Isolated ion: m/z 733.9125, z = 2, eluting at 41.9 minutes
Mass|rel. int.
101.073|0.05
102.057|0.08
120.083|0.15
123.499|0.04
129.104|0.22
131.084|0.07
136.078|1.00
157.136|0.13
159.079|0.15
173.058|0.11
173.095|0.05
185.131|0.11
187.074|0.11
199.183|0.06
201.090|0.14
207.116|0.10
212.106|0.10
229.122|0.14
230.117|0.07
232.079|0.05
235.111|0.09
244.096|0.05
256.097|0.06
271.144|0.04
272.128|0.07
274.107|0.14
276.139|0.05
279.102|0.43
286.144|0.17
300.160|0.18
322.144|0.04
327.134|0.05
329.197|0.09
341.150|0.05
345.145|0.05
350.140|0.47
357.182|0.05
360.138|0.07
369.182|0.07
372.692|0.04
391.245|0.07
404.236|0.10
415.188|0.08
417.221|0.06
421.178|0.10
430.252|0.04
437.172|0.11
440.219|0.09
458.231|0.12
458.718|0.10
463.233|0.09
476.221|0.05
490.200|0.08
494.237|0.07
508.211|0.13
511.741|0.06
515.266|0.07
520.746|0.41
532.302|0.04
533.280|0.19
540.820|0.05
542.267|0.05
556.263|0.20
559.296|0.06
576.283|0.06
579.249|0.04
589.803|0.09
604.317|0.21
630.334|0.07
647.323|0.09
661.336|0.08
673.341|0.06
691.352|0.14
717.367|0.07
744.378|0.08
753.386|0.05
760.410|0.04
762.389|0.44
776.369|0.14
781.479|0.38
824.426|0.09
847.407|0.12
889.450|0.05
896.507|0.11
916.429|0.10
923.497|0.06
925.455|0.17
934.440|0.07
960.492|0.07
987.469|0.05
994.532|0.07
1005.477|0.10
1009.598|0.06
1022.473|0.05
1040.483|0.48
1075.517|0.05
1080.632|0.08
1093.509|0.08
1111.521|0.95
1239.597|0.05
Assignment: DGTIAIDPGGKLPGR
Estimated confidence: 0.90
Mods: none | Formula: C63H107N19O21 | Monoisotopic mass: 1465.7889 Da | Precursor mass error: +14.7 ppm | Matched intensity: 12% | Bonds covered: 7 of 14 | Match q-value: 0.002
Fragment matches: 173.058 (b2), 256.097 (b3-H2O), 274.107 (b3), 329.197 (y3), 369.182 (b4-H2O), 391.245 (y8²⁺), 440.219 (b5-H2O), 458.231 (b5), 532.302 (y11-NH3²⁺), 540.820 (y11²⁺), 781.479 (y8), 896.507 (y9), 1009.598 (y10), 1080.632 (y11)
Apparently also in the isolation window: AC[Carbamidomethyl]QLAVAAGTDYVK/2 at m/z 733.88, with 232.079 (b2), 360.138 (b3), 753.386 (y7), 824.426 (y8), 923.497 (y9), 994.532 (y10)

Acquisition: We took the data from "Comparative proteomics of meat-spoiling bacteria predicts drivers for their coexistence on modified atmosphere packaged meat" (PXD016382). Proteolytic enzyme: trypsin. Note that the data were acquired on Q Exactive HF-X with HCD fragmentation.